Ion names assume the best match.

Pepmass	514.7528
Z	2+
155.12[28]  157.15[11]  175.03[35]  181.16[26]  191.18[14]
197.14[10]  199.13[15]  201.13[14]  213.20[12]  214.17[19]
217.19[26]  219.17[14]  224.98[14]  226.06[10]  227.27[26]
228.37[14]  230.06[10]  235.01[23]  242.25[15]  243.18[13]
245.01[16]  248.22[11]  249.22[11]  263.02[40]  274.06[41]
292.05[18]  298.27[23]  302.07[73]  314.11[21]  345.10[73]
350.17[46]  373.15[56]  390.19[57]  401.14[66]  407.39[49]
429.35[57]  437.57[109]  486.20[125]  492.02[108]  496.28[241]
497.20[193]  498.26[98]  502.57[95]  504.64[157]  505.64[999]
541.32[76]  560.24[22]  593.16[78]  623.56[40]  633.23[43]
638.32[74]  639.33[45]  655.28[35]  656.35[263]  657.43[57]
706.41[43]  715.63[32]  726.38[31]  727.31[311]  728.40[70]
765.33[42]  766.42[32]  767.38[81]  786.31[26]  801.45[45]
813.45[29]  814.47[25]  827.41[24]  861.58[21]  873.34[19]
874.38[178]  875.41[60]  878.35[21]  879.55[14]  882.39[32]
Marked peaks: 298.27 -> y2, 541.32 -> y4, 656.35 -> y5, 727.31 -> y6, 874.38 -> y7, 437.57 -> y7 2+, 486.20 -> y8 2+, 155.12 -> b2, 302.07 -> b3, 373.15 -> b4, 878.35 -> b8, 638.32 -> y5-H2O, 274.06 -> a3, 505.64 -> parent-H2O 2+, 657.43 -> y5 M+1, 728.40 -> y6 M+1, 875.41 -> y7 M+1, 879.55 -> b8 M+1
Candidate: GPFADENFK[+4.0251] - confident
Theoretical neutral mass: 1027.4913 Da; Precursor mass error: -0.2 ppm; Share of listed intensity explained: 52%; Backbone bonds with an ion: 7 of 8; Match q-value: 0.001; From protein: Peptidyl-prolyl cis-trans isomerase H (PPIH, O43447); Location: 93-101

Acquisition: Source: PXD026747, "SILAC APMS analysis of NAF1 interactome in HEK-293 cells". Species sampled: Homo sapiens. Recorded for this sample: strain: Flp-In T-REx 293; material: cells; time: 3 h induction. The enzyme used for digestion was trypsin. These spectra were measured on LTQ Orbitrap Elite. Fragment m/z values are accurate only to about 0.5.